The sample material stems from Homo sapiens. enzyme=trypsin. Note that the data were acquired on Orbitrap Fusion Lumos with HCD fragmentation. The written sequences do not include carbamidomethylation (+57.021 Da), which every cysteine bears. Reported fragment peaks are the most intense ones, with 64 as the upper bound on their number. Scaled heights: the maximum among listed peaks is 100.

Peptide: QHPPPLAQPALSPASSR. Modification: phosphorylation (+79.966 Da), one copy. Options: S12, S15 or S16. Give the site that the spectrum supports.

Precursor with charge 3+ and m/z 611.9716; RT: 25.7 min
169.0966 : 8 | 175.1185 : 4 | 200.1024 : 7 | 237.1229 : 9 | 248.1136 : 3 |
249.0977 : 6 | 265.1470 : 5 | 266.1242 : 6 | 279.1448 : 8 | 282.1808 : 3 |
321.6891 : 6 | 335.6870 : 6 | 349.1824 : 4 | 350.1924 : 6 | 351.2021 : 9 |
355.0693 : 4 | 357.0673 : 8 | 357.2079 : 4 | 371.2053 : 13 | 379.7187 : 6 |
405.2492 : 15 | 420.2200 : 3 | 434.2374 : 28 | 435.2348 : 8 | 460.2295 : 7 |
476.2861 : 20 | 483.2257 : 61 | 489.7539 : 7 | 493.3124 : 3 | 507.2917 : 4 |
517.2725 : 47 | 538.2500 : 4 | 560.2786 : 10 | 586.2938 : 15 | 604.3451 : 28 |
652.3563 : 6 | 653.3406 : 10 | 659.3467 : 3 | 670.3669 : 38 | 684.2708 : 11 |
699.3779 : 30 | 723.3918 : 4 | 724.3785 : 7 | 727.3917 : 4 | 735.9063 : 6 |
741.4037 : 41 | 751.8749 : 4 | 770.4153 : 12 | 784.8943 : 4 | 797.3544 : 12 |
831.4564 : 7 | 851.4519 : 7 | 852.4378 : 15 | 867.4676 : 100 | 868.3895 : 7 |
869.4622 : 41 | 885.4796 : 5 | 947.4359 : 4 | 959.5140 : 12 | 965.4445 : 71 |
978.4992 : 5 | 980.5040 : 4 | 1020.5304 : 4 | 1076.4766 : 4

With the modification at S12, the peptide reads QHPPPLAQPALS[Phospho]PASSR. The evidence from y3 at 349.1824, y4 at 420.2200 and y5 at 517.2725 fits S12 and not S15. Fits S12, not S16: y3 at 349.1824, y4 at 420.2200 and y5 at 517.2725.

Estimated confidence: high, 99%
Fragment annotation:
- 169.0966: PA internal
- 175.1185: y1
- 200.1024: AQ internal
- 248.1136: b2-H2O
- 249.0977: b2-NH3
- 266.1242: b2
- 279.1448: b5 2+
- 282.1808: PLA internal
- 335.6870: b6 2+
- 349.1824: y3
- 350.1924: y7-H3PO4 2+
- 371.2053: b7 2+
- 405.2492: PPPL internal
- 420.2200: y4
- 434.2374: y9-H3PO4 2+
- 435.2348: b8 2+
- 460.2295: b4
- 476.2861: PPPLA internal
- 483.2257: y9 2+
- 507.2917: PPLAQ internal
- 517.2725: y5
- 538.2500: y10-H2O 2+
- 586.2938: y6-H3PO4
- 604.3451: PPPLAQ internal
- 652.3563: b6-H2O
- 653.3406: b6-NH3
- 670.3669: b6
- 684.2708: y6
- 699.3779: y7-H3PO4
- 723.3918: b7-H2O
- 724.3785: b7-NH3
- 735.9063: y15-H3PO4 2+
- 741.4037: b7
- 770.4153: y8-H3PO4
- 784.8943: y15 2+
- 797.3544: y7
- 851.4519: b8-H2O
- 852.4378: b8-NH3
- 867.4676: y9-H3PO4
- 868.3895: y8
- 869.4622: b8
- 947.4359: y9-H2O
- 965.4445: y9
- 1020.5304: b10-NH3
- 1076.4766: y10-NH3